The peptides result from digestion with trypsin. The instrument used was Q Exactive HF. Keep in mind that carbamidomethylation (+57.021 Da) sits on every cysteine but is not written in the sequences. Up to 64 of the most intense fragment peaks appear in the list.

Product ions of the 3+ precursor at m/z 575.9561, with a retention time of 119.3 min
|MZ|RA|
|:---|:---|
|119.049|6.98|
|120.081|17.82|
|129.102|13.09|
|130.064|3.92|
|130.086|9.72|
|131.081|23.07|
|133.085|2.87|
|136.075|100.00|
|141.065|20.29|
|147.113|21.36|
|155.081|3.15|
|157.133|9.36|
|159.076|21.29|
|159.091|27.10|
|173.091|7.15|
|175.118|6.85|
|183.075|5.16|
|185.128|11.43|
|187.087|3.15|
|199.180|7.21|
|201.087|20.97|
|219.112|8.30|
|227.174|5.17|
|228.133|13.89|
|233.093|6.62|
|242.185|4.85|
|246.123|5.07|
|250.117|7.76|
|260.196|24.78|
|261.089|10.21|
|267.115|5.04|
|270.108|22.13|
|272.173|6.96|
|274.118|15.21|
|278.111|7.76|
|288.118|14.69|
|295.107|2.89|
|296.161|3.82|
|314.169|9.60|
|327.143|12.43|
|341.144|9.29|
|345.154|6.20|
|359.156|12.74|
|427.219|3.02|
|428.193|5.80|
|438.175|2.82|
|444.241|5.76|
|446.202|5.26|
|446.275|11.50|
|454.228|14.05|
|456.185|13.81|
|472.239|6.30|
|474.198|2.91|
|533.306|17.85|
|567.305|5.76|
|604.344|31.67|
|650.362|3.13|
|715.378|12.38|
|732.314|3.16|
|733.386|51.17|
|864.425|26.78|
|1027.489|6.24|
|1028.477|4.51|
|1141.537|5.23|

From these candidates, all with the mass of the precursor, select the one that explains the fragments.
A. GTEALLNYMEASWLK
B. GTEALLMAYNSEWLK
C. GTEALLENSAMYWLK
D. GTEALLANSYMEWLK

Option: A; peptide: GTEALLNYMEASWLK.

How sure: 99%
Peak labels:
- Imm-Y, 136.075
- y6, 733.386
- y5, 604.344
- Imm-W, 159.091
- y7, 864.425
- y2, 260.196
- a2, 131.081
- b3-H2O, 270.108
- y1, 147.113
- b2, 159.076
- int(EA), 201.087
- b2-H2O, 141.065
- y4, 533.306
- int(SW), 274.118
- b3, 288.118
- b5-H2O, 454.228
- int(LN), 228.133
- y1-H2O, 129.102
- b4, 359.156
- int(ASW-H2O), 327.143
- y6-H2O, 715.378
- y3, 446.275
- int(AL), 185.128
- int(ME), 261.089
- y1-NH3, 130.086
- int(EAL), 314.169
- int(AL-CO), 157.133
- b4-H2O, 341.144
- int(NY-CO), 250.117
- int(NY), 278.111
- int(LL-CO), 199.180
- int(EA-CO), 173.091
- int(ME-CO), 233.093
- b5, 472.239
- y8, 1027.489
- int(ASW), 345.154
- a5, 444.241
- y9, 1141.537
- int(LL), 227.174
- int(EA-H2O), 183.075
- int(SW-CO), 246.123
- y2-H2O, 242.185
- int(EAL-H2O), 296.161
- int(EASW), 474.198